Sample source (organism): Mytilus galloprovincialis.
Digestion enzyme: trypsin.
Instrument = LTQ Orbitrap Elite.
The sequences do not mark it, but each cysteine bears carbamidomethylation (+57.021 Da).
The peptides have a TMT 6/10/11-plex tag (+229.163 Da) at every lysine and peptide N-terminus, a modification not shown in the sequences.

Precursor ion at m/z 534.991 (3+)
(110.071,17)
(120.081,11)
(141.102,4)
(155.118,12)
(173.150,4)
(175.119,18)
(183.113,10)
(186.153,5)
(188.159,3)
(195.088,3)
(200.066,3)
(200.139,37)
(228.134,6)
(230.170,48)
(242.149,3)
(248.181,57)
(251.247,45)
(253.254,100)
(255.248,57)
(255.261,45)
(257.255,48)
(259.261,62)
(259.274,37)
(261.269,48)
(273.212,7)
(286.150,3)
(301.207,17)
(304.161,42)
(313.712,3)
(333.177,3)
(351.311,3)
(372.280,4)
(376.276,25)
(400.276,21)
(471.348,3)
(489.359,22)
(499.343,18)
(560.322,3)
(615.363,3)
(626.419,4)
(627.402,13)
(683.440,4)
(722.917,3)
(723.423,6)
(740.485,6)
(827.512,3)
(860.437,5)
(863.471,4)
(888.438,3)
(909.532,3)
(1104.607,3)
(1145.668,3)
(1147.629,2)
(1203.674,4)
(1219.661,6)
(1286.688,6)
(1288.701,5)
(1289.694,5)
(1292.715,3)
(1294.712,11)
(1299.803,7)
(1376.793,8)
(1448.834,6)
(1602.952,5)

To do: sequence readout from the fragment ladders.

The precursor ion at m/z 534.991 carries charge 3+, so its neutral mass is 1601.951 Da.

y-ion series, C-terminus onward, starting at 19.018 (water plus a proton):
y1 175.119: +156.101 = R
y2 304.161: +129.042 = E
y? 863.471: +559.310 = an unassigned stretch
What is left from the last y ion to MH+: 739.49 = an unassigned stretch

b ladder, read from the N-terminal end, beginning with a proton (1.007):
b1 301.207: +300.200 = A with the terminal +229.16
b2 400.276: +99.069 = V
b3 499.343: +99.067 = V
b4 627.402: +128.059 = Q
b5 740.485: +113.083 = L/I
b6 827.512: +87.027 = S
b8 1299.803: +472.291 = a gap that may be D + K(+229.16) (this step gives no order)
Between the last b ion and the whole peptide (MH+ - H2O): 285.14 = a gap that may be E + R, or V + W (this step gives no order)

That gives AVVQLS[472.291 Da]ER; these steps do not settle the rest. Each L may be isoleucine.

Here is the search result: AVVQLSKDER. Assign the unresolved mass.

Gap 472.291 -> K(tmt)D (472.285)
Whole peptide: calculated 1601.951 Da, measured 1601.951.

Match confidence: firm
Identified fragments: 175.119 [y1], 230.170 [tag ion], 273.212 [a1], 286.150 [y2-H2O], 301.207 [b1], 304.161 [y2], 372.280 [a2], 400.276 [b2], 471.348 [a3], 499.343 [b3], 627.402 [b4], 740.485 [b5], 827.512 [b6], 863.471 [y5], 1299.803 [b8], 1602.952 [prec]